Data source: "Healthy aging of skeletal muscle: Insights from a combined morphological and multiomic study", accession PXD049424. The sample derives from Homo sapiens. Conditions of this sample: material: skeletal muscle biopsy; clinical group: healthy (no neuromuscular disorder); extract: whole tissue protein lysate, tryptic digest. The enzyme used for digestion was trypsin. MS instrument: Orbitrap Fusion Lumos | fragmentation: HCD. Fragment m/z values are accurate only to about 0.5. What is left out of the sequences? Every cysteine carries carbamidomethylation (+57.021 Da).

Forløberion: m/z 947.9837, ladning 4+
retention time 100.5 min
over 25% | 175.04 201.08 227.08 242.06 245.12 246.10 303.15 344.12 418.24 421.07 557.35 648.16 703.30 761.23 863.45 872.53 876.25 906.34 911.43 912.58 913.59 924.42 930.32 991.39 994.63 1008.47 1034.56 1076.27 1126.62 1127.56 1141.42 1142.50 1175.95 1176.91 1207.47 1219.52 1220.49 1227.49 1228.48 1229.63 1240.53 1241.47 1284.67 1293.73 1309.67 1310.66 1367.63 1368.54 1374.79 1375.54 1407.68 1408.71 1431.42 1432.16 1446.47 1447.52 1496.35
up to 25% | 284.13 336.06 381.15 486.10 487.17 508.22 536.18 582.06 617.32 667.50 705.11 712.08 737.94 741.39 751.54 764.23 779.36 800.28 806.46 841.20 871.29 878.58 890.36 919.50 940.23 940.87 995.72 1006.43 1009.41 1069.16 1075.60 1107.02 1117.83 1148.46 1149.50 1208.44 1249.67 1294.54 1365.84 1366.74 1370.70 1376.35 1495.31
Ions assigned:
y1 +R: 175.04
y6: 617.32
y8 +SH: 841.20
y10 +NW: 1141.42
y11 +V: 1240.53
y13++ +LK: 741.39
y15++ +ED: 863.45
y17++ +YV: 994.63
y18++ +Y: 1076.27
y19++ +T: 1126.62
y19+++: 751.54
y20++ +V: 1175.95
y21++ +F: 1249.67
y23++ +YS: 1374.79
y24++ +L: 1431.42
y25++ +Q: 1495.31
b2 +IQ: 242.06
b8: 800.28
b9-NH3: 911.43
y11 M+1: 1241.47
Proposed peptide: IQSTAEGIQLYSFVTYYVEDLKVNWSHNGSAIR (confident)
Chemical formula: C172H258N44O53
Calculated monoisotopic mass: 3787.8846 Da
Error: +5.6 ppm
Bonds covered: 16 of 32
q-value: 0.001
Species: Homo sapiens
Measured neutral mass: 3787.906 Da
Residues the ladder does not order: I1-Q2, S3-I8, Y11-S12, Y17-V18, E19-D20, L21-K22, N24-W25, S26-H27, N28-I32